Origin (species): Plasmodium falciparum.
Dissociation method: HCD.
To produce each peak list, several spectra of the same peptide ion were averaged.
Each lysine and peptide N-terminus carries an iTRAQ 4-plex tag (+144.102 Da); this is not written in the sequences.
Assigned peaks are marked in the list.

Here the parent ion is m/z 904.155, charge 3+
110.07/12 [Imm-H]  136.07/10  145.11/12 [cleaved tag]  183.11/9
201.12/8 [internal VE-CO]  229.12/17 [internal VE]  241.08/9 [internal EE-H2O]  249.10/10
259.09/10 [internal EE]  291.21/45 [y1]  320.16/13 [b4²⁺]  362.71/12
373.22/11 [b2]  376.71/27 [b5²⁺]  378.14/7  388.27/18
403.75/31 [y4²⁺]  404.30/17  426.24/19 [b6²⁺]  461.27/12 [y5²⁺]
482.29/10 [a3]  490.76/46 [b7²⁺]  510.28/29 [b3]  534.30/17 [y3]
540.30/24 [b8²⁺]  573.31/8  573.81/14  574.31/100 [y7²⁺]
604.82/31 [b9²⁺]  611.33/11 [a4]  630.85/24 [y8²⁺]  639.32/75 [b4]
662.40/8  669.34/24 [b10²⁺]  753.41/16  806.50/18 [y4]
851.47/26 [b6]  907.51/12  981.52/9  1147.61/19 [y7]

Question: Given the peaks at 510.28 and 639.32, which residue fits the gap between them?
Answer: Difference 129.04, in line with glutamate (E) (residue mass 129.04).

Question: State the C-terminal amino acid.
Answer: Lysine (K).

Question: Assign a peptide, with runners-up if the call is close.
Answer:
  VEHEIVEVEEILPEDKNEK	secure

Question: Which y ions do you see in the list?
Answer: y1, y3, y4, y5, y7 and y8.

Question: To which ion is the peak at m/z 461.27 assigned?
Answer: mz=461.27; ion=y5²⁺; description=the last 5 residues (DKNEK), charge 2+